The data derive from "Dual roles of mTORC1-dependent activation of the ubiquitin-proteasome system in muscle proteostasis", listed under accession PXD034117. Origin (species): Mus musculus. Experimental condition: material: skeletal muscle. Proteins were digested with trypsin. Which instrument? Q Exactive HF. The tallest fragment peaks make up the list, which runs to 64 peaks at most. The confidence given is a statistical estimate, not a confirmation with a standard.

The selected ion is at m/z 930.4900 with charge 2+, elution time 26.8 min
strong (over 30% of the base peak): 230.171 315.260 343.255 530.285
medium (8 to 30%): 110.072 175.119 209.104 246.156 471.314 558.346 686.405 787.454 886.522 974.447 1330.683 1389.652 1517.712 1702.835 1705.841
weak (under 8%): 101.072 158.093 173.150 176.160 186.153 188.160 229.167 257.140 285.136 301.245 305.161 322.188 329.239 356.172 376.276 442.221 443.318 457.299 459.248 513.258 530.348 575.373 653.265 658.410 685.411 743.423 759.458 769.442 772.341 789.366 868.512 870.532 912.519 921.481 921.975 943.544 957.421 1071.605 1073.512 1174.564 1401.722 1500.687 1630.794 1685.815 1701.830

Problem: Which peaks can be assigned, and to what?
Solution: 175.119 y1 +R; 322.188 y2 +F; 459.248 y3 +H; 530.285 y4 +A; 789.366 y7 +GSD; 974.447 y9 +GQ; 1073.512 y10 +V; 1174.564 y11 +T; 1389.652 y13 +SQ; 1517.712 y14 +Q; 343.255 b1 +[TMT6plex]-I; 471.314 b2 +Q; 558.346 b3 +S; 686.405 b4 +Q; 787.454 b5 +T; 886.522 b6 +V; 943.544 b7 +G; 1071.605 b8 +Q; 1330.683 b11 +GSD; 1401.722 b12 +A; 158.093 y1-NH3; 305.161 y2-NH3; 442.221 y3-NH3; 513.258 y4-NH3; 772.341 y7-NH3; 957.421 y9-NH3; 1500.687 y14-NH3; 769.442 b5-H2O; 868.512 b6-H2O; 315.260 a1; 443.318 a2; 530.348 a3; 658.410 a4; 759.458 a5; 921.481 parent-H2O 2+; 921.975 parent-NH3 2+; 209.104 internal AH; 257.140 internal HF-CO; 285.136 internal HF; 356.172 internal AHF; 101.072 immonium Q; 110.072 immonium H; 230.171 tag ion

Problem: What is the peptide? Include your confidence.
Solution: [TMT6plex]-IQSQTVGQGSDAHFR [0.99]

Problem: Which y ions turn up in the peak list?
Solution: y1, y2, y3, y4, y7, y9, y10, y11, y13 and y14.